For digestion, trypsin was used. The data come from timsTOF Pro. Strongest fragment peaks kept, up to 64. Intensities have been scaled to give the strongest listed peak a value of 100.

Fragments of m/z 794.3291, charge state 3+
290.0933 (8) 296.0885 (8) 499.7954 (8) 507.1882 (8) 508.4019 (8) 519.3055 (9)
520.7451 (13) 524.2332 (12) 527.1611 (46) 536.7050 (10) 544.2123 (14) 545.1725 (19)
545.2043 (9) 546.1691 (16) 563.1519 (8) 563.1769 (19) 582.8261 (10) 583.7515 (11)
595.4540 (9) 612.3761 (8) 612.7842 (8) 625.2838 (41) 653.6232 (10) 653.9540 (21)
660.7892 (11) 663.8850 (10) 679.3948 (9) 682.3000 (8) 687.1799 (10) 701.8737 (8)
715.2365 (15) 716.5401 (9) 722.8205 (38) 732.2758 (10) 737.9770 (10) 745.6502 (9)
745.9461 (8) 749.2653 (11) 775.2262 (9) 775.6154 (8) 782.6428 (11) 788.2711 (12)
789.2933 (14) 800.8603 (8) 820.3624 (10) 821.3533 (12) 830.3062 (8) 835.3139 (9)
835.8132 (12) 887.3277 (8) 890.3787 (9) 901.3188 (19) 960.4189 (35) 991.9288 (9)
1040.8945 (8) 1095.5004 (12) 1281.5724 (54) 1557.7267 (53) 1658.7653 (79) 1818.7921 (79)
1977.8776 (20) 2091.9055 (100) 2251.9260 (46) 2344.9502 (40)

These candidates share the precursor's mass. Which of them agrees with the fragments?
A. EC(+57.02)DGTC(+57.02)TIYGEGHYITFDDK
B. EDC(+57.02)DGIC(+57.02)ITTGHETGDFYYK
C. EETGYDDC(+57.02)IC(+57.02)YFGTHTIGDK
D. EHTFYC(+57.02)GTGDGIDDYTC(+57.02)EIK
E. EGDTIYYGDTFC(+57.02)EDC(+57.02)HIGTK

It's A: EC(+57.02)DGTC(+57.02)TIYGEGHYITFDDK. Totals of matched b and y ions: 13 for A, 1 for B, 1 for C, 1 for D and 1 for E.

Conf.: 99%
Fragment matches: {"2091.9055": "y18", "1818.7921": "y15", "1658.7653": "y14", "1281.5724": "y11", "1557.7267": "y13", "2251.9260": "y19", "625.2838": "y5", "722.8205": "y12^2", "960.4189": "y16^2", "563.1769": "b5", "545.1725": "b5-H2O", "524.2332": "y4", "1095.5004": "y9", "612.7842": "y10^2"}